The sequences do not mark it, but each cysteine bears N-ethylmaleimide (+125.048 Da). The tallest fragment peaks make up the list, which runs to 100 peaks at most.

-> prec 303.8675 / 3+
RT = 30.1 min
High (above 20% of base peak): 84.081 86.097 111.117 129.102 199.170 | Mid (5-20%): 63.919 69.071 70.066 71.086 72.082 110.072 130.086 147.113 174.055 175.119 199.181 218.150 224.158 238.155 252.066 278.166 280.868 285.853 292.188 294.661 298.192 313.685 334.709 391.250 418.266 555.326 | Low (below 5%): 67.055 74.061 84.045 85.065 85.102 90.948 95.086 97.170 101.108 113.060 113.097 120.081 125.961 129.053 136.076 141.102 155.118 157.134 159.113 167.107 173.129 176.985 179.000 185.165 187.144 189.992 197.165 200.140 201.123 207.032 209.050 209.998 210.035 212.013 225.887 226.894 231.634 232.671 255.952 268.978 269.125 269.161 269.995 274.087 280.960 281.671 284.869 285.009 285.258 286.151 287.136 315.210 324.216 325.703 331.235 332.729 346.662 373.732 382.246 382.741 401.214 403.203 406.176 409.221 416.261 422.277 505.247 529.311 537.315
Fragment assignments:
74.06,y1^2
84.08,imm. K-NH3
86.10,imm. L/I
101.11,a1
110.07,imm. H
129.10,y1-H2O
130.09,y1-NH3
147.11,y1
200.14,y2-H2O
201.12,y2-NH3
218.15,y2
238.16,b4-NH3^2
269.16,y5-H2O^2
278.17,y5^2
281.67,b5-NH3^2
298.19,parent-NH3^3
325.70,y6-H2O^2
331.24,y3
334.71,y6^2
373.73,b7-NH3^2
382.25,b7^2
382.74,y7-NH3^2
391.25,y7^2
409.22,internal HSLA
418.27,y4
537.32,y5-H2O
555.33,y5
Leading candidate: KLLHSLAK
Confidence: 99%
Modified residues: none
Theoretical neutral mass: 908.5807 Da
From protein: Lethal (3) 80Fj, isoform A (l(3)80Fj, Q7PLL6)
Location: 1338-1345

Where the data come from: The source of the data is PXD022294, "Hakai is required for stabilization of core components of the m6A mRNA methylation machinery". Biological source: Drosophila melanogaster. Conditions of this sample: strain: S2R+; material: cells; genotype: control knockdown (lacZ dsRNA). The protease here was trypsin. These are HCD spectra acquired on Q Exactive Plus.